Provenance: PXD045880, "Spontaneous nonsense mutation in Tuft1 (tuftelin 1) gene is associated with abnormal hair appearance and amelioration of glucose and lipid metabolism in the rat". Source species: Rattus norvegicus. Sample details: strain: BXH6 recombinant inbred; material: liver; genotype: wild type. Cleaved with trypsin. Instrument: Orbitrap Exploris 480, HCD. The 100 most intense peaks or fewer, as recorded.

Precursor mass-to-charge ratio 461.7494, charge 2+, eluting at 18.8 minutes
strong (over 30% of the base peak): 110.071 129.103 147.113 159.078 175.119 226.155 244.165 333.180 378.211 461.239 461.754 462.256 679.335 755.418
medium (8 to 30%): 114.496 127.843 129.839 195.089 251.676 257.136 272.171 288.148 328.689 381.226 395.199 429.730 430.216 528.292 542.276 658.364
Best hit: TGVHFHPK [99%]
Mods: none
Molecular formula: C43H63N13O10
Mass error: +2.3 ppm
Bonds covered: 6 of 7
Protein's organism: Rattus norvegicus
Precursor neutral mass: 921.484 Da
Peaks accounted for: 244.165 [y2]; 110.071 [immonium H]; 333.180 [y5++]; 129.103 [y1-H2O]; 226.155 [y2-H2O]; 679.335 [b6]; 159.078 [b2]; 147.113 [y1]; 395.199 [b4]; 528.292 [y4]; 542.276 [b5]; 381.226 [y3]